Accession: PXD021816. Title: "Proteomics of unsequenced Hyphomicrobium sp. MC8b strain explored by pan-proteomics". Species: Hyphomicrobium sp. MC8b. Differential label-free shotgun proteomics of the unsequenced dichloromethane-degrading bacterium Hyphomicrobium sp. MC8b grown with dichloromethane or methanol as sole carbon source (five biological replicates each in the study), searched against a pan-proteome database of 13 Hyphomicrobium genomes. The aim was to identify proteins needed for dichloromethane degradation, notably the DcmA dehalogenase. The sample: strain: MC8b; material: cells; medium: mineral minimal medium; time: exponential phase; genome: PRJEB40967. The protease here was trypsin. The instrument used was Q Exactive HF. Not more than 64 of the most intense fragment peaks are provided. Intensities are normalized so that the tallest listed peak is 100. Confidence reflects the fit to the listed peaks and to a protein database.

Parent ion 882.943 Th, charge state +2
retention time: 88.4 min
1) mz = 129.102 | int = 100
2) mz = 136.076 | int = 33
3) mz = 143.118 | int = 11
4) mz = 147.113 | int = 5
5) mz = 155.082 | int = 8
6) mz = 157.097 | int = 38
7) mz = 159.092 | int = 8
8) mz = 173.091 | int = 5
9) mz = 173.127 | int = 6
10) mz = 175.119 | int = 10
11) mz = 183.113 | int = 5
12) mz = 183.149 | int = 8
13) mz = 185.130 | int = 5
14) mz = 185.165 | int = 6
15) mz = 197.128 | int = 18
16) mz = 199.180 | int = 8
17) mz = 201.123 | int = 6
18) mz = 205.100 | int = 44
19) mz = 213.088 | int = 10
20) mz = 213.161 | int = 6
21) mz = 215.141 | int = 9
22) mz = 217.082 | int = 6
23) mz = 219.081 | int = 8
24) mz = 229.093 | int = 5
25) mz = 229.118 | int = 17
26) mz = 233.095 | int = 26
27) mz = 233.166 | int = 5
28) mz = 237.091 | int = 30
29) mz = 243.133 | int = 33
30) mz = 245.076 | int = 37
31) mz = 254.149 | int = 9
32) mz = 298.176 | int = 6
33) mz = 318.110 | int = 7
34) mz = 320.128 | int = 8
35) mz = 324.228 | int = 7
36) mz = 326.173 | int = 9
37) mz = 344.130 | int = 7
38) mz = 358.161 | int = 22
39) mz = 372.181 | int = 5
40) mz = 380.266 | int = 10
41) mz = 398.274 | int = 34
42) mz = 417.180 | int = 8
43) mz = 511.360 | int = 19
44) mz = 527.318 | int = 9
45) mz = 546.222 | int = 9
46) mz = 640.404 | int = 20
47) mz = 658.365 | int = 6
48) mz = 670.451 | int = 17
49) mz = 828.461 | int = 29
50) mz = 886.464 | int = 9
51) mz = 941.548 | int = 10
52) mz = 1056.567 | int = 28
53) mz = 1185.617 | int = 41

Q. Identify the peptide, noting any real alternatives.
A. GLKVIEGMIDELETM[Oxidation]A
Estimated confidence: 99%

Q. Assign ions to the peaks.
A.
1185.617  b11
398.274  b4
237.091  y2
828.461  b8
1056.567  b10
358.161  internal IDE
640.404  b6
511.360  b5
143.118  a2
380.266  b4-H2O
941.548  b9
320.128  y3-H2O
219.081  y2-H2O
417.180  internal GMID
318.110  internal EGM
173.091  y2-CH4SO